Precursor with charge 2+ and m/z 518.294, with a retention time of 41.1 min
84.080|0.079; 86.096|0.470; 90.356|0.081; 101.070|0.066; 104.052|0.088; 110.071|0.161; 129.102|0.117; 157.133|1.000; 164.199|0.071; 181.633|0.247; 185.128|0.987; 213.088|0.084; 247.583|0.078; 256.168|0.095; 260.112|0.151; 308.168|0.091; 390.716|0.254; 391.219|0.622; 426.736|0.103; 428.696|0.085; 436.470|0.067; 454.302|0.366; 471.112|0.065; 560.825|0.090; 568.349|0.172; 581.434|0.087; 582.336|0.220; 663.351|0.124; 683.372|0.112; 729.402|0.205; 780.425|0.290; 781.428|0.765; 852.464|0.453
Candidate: ALAPDNPPLK
Chance of being right: 0.99
Theoretical neutral mass: 1034.5760 Da | Cleavages seen: 5 of 9 | Specificity: one end was not made by the enzyme | Residues whose order the peaks leave open: A1-L2, P7-K10
Annotated peaks:
- 84.08: K-NH3 immonium
- 86.10: L/I immonium
- 129.10: y(1)-H2O
- 157.13: a(2)
- 185.13: b(2)
- 213.09: internal PD
- 256.17: b(3)
- 390.72: y(7)(2+)
- 454.30: y(4)
- 568.35: y(5)
- 683.37: y(6)
- 780.43: y(7)

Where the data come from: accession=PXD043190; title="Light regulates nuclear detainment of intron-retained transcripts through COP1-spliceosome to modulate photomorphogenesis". Organism of origin: Arabidopsis thaliana. Sample details: genotype: DCS2 overexpression (YFP tag); treatment: immunoprecipitation bait DCS2 (YFP tag). Proteins were subjected to digestion with trypsin. How were the spectra acquired? On Orbitrap Fusion, using HCD.